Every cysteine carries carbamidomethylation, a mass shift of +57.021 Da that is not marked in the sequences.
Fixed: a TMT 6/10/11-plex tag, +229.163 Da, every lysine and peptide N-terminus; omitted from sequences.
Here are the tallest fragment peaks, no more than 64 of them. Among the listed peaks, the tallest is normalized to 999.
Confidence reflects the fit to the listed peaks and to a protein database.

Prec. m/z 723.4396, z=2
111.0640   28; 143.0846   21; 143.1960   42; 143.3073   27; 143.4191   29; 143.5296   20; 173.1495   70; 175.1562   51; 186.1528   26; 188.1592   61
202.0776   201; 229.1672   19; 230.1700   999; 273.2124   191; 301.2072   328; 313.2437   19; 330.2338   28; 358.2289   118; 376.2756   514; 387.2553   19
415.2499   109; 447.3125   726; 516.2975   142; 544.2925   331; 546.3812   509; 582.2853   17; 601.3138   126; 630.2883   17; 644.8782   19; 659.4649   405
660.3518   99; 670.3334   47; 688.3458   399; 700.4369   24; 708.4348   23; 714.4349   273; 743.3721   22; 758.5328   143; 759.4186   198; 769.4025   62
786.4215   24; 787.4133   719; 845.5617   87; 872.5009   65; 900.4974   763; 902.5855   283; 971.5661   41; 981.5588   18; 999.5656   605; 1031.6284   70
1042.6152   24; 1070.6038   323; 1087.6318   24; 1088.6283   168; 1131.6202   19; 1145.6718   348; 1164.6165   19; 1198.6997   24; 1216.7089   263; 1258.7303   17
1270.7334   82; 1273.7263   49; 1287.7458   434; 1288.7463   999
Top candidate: AGGEGSVIVAK (99%)
Mods: only the fixed ones
Formula: C58[13C]8H114N14[15N]2O19
Order not shown by the fragments: none
Labelled peaks: 230.1700: intact tag | 273.2124: a1 | 301.2072: b1 | 330.2338: a2 | 358.2289: b2 | 376.2756: y1 | 387.2553: a3 | 415.2499: b3 | 447.3125: y2 | 516.2975: a4 | 544.2925: b4 | 546.3812: y3 | 601.3138: b5 | 659.4649: y4 | 660.3518: a6 | 670.3334: b6-H2O | 688.3458: b6 | 714.4349: p-H2O++ | 758.5328: y5 | 759.4186: a7 | 769.4025: b7-H2O | 787.4133: b7 | 845.5617: y6 | 872.5009: a8 | 900.4974: b8 | 902.5855: y7 | 971.5661: a9 | 981.5588: b9-H2O | 999.5656: b9 | 1031.6284: y8 | 1042.6152: a10 | 1070.6038: b10 | 1145.6718: y10

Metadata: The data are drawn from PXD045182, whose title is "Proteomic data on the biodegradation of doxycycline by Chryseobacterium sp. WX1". The material is from Chryseobacterium sp. P567. Digestion protease: trypsin. The fragmentation method was HCD, and the measurements were made on Orbitrap Exploris 480.